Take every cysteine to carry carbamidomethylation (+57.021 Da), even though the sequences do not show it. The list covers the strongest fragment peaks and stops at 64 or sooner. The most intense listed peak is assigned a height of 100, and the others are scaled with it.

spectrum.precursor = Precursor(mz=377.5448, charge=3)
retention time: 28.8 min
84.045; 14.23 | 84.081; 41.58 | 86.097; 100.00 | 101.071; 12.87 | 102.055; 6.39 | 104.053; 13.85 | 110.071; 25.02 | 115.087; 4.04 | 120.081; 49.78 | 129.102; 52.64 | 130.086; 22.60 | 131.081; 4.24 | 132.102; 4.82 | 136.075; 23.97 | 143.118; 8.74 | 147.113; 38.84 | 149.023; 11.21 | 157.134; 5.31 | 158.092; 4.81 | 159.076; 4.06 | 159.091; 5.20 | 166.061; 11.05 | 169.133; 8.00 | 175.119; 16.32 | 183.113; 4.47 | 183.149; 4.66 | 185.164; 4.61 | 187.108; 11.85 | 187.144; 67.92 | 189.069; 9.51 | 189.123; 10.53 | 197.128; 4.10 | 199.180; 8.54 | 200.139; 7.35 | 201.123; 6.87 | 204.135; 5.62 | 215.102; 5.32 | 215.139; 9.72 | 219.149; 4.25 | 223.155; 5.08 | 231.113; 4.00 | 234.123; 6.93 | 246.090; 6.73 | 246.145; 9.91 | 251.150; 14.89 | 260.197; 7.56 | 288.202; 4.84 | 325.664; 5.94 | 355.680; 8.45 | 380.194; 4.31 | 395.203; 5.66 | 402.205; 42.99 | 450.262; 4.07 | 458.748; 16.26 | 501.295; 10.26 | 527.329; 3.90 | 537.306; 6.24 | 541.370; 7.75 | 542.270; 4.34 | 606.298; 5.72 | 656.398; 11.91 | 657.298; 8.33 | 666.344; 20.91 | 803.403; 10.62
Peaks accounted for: {"immonium E-H2O": 84.045, "immonium K-NH3": 84.081, "immonium L/I": 86.097, "immonium E": 102.055, "immonium H": 110.071, "immonium F": 120.081, "y1-H2O": 129.102, "y1-NH3": 130.086, "y1": 147.113, "a2": 187.144, "b2-H2O": 197.128, "b2": 215.139, "internal-IH-CO": 223.155, "internal-IH": 251.150, "internal-IHE": 380.194, "y7^2+": 402.205, "y8^2+": 458.748, "y5": 537.306, "y6": 666.344, "y7": 803.403}
Call: TIIHESFGVK (confidence 99%)
Modifications: none
Chemical formula: C52H83N13O15
Theoretical neutral mass: 1129.6132 Da
Mass error: -0.5 ppm
Explained intensity: 62%
Bonds covered: 5 of 9
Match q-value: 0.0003
Precursor neutral mass: 1129.613 Da

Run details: The digesting enzyme was trypsin.